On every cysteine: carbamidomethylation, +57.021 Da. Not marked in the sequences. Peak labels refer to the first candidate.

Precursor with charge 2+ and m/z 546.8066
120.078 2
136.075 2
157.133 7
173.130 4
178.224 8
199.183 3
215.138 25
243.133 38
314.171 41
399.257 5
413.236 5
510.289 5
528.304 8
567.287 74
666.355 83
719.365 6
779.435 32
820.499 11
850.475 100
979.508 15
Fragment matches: 567.287 y5, 666.355 y6, 779.435 y7, 850.475 y8, 243.133 b2, 314.171 b3, 215.138 a2, 413.236 internal EALV, 120.078 imm. F
Peptide candidates:
#1 LEALVGSTFR (0.99)
Formula: C49H81N13O15
Explained intensity: 84%
Bonds covered: 4 of 9
Protein's organism: Drosophila melanogaster
Neutral mass: 1091.599 Da
Order not fixed by the main ion series: L1-E2, G6-R10

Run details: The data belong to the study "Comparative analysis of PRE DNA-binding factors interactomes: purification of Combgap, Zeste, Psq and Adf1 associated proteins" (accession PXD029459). Organism(s): Drosophila melanogaster. Conditions of this sample: strain: S2 cells; material: nuclear extract; extract: immunoprecipitation eluate. For digestion, trypsin was used. These spectra were measured on Orbitrap Fusion Lumos.